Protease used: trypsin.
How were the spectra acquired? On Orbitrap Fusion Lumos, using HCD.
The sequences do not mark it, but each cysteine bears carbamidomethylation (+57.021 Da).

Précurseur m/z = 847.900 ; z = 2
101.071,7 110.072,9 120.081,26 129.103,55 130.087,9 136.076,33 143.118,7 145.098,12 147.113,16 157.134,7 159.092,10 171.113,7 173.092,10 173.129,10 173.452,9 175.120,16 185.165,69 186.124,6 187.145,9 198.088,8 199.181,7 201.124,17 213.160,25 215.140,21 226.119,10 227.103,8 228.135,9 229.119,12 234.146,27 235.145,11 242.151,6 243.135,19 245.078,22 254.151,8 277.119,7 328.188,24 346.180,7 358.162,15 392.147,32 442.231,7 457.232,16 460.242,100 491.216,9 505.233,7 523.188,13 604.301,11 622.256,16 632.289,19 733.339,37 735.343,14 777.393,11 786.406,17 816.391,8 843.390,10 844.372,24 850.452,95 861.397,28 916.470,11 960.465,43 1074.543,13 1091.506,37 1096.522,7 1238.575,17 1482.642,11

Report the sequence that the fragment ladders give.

Precursor: m/z 847.900; charge: 2+; neutral mass: 1693.785 Da.

y ladder from the C-terminus, baseline water + proton = 19.018:
y1 147.113: +128.095 = K
y2 234.146: +87.033 = S
y4 460.242: +226.096 = possibly E + P
y6 632.289: +172.047 = possibly D + G
y7 733.339: +101.050 = T
y8 861.397: +128.058 = Q
y9 960.465: +99.068 = V
y10 1091.506: +131.041 = M
y11 1238.575: +147.069 = F
y13 1482.642: +244.067 = possibly D + E
Spacing between the final y ion and MH+: 212.15 = possibly L/I + V

Starting from a proton (1.007), the b series reads from the N-terminus:
b2 213.160: +212.153 = possibly L/I + V
b3 328.188: +115.028 = D
b4 457.232: +129.044 = E
b5 604.301: +147.069 = F
b6 735.343: +131.042 = M

Result: [gap 212.153]DEFMVQT[gap 172.047][gap 226.096]SK, incomplete where a mass is shown.

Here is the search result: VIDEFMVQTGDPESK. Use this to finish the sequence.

Gap 212.153 -> VI (212.152)
Gap 172.047 -> GD (172.048)
Gap 226.096 -> PE (226.095)
Its calculated mass is 1693.787 Da, and the precursor gives 1693.785.

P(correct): 99%
Fragment assignments:
ion	m/z
immonium Q	101.071
immonium F	120.081
y1-H2O	129.103
y1-NH3	130.087
y1	147.113
a2	185.165
int(ID-CO)	201.124
b2	213.160
int(PE)	227.103
int(VQ)	228.135
int(ID)	229.119
y2	234.146
int(DE)	245.078
int(EF)	277.119
b3	328.188
int(IDE)	358.162
int(DEF)	392.147
y4-H2O	442.231
b4	457.232
y4	460.242
int(IDEF)	505.233
int(DEFM)	523.188
b5	604.301
y6	632.289
y7	733.339
b6	735.343
b7-H2O	816.391
y8-H2O	843.390
y8-NH3	844.372
y8	861.397
y9	960.465
y10	1091.506
y11	1238.575
y13	1482.642